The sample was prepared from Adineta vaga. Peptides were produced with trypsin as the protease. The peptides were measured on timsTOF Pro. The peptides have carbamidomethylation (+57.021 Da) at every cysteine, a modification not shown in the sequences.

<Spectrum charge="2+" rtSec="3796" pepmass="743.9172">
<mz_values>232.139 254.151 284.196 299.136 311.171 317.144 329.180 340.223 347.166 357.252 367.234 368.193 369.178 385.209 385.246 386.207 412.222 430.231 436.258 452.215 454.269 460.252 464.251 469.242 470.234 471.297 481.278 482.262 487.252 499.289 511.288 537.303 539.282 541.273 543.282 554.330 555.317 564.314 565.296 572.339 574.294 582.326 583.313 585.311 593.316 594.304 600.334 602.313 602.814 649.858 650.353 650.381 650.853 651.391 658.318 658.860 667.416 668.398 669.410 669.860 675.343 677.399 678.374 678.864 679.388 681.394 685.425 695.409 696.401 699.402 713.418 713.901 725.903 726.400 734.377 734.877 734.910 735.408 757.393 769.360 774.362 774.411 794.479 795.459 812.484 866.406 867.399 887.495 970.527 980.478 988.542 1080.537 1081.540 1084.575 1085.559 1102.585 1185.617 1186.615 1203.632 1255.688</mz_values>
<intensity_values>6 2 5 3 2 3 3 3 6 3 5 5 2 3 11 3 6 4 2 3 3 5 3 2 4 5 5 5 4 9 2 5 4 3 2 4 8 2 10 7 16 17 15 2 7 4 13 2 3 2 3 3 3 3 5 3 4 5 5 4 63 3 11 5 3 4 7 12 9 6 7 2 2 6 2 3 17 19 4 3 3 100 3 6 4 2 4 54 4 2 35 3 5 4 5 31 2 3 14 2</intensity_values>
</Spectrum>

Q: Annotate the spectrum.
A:
y2	232.14
y3	347.17
y4	460.25
y5	574.29
y6	675.34
y7	774.41
y8	887.50
y9	988.54
y10	1102.59
y11	1203.63
y11(2+)	602.31
y12(2+)	658.86
b3	284.20
b4	385.25
b5	499.29
b6	600.33
b7	713.42
b8	812.48
b12	1255.69
y6-NH3	658.32
y9-H2O	970.53
y10-H2O	1084.58
y10-NH3	1085.56
y10-NH3(2+)	543.28
y11-H2O	1185.62
y11-NH3	1186.62
y11-H2O(2+)	593.32
y12-H2O(2+)	649.86
y12-NH3(2+)	650.35
y13-H2O(2+)	678.37
y13-NH3(2+)	678.86
b4-H2O	367.23
b5-H2O	481.28
b5-NH3	482.26
b6-H2O	582.33
b6-NH3	583.31
b7-H2O	695.41
b8-H2O	794.48
b8-NH3	795.46
a4	357.25
a6	572.34
a7	685.43
precursor-H2O(2+)	734.91
precursor-NH3(2+)	735.41
int. TNT-H2O	299.14
int. LTN-H2O	311.17
int. TNT	317.14
int. LTN	329.18
int. LTNT	430.23
y11(2+) isotope	602.81
y12-NH3(2+) isotope	650.85

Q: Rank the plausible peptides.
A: LGLTNTIVTNLDGR [0.99]